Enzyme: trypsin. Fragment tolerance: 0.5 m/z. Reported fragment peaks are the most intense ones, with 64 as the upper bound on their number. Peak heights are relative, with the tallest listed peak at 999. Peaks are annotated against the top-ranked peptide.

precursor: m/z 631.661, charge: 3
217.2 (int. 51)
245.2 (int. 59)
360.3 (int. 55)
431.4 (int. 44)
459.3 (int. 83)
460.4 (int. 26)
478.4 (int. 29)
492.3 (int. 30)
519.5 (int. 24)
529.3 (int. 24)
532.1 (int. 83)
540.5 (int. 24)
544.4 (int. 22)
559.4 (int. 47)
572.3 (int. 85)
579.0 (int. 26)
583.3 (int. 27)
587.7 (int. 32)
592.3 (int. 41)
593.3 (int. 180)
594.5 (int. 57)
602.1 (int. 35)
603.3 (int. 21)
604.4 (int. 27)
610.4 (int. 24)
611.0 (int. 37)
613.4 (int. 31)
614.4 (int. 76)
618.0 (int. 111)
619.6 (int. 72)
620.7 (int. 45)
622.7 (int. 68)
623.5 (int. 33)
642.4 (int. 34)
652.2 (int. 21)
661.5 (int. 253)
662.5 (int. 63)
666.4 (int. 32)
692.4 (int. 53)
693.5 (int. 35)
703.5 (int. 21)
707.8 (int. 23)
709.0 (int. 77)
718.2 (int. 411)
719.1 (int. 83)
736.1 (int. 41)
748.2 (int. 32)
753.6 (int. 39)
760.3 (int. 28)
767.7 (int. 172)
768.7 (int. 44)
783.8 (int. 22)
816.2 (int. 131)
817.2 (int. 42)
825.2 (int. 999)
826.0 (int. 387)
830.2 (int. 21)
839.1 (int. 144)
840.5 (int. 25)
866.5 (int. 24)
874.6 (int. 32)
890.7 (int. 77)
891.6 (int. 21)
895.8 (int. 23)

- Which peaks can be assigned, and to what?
    217.2 a2+
  245.2 b2+
  360.3 b3+
  459.3 b4+
  478.4 y4+
  572.3 b5+
  593.3 y5+
  594.5 y5+ M+1
  618.0 y11++
  661.5 y12++
  692.4 y6+
  718.2 y13++
  767.7 y14++
  816.2 y15-H2O++
  825.2 y15++

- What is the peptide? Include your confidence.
  LMDVISPTDKTVDALM(+15.99)K
Reliability: 0.99
Alternative assignments: nothing close

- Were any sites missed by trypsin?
  1 in total, after K10.

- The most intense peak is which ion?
  The m/z 825.2 peak is y15++, meaning the last 15 residues (DVISPTDKTVDALMK), charge 2+.

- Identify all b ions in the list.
  b2, b3, b4 and b5.

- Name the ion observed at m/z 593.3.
  You are looking at y5+ at m/z 593.3, which corresponds to the last 5 residues (DALMK), charge 1+.